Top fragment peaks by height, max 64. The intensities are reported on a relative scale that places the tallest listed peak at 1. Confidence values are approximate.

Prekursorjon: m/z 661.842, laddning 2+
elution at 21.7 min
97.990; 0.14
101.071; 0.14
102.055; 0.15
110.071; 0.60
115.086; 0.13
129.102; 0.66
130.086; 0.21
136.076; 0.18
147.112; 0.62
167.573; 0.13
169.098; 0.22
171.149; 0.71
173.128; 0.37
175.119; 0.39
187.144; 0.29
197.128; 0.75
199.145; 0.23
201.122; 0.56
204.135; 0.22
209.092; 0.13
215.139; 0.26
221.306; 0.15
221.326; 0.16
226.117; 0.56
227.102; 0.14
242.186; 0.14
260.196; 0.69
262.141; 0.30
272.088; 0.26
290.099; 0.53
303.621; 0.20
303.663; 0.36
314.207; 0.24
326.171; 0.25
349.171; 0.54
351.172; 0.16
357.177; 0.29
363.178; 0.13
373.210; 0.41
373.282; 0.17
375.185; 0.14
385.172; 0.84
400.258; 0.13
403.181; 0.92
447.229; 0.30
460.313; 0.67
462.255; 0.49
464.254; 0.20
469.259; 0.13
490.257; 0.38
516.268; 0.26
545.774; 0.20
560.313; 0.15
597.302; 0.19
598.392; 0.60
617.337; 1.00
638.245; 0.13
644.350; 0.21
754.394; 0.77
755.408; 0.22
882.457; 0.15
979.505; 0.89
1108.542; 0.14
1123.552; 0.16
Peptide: LTEPQHGLGSQR
Estimated probability: 99%
Next best: nothing close
PTMs: none
Elemental formula: C55H91N19O19
Calculated monoisotopic mass: 1321.6739 Da
Intensity explained: 32%
Precursor neutral mass: 1321.669 Da
Order not fixed by the main ion series: L1-T2, G9-Q11
Fragment matches: y_1 = 175.119, y_4 = 447.229, y_5 = 560.313, y_6 = 617.337, y_7 = 754.394, y_8 = 882.457, y_9 = 979.505, y_9^2 = 490.257, y_10 = 1108.542, b_2 = 215.139, y_10-H2O^2 = 545.774, b_2-H2O = 197.128, b_3-H2O = 326.171, a_2 = 187.144, int. PQH = 363.178, imm Q = 101.071, imm E = 102.055, imm H = 110.071

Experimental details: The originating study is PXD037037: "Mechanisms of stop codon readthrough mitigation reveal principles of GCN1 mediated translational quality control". Organisms in this study: Caenorhabditis elegans and Homo sapiens. For digestion, trypsin was used. Which instrument and fragmentation? Q Exactive HF and HCD.